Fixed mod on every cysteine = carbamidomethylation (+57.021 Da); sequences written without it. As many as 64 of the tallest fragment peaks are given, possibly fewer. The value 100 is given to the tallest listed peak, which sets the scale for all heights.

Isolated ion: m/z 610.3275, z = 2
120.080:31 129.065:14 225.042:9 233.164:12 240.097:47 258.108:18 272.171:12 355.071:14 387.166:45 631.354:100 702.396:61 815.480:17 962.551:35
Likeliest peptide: EQFIAPYVPR
Match probability: 99%
Modified residues: none
Molecular formula: C58H86N14O15
Explained intensity: 88%
Bonds covered: 5 of 9
Fragment ions:
272.171: y2
631.354: y5
702.396: y6
815.480: y7
962.551: y8
258.108: b2
240.097: b2-18
387.166: b3-18
120.080: Imm-F

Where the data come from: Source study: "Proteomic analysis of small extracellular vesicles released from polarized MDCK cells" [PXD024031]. The sample was sourced from Canis lupus familiaris. Sample conditions: strain: MDCK; material: small extracellular vesicles (100,000 g pellet) from conditioned medium; medium: culture medium without fetal bovine serum. Protein cleavage by trypsin. Instrument: Q Exactive.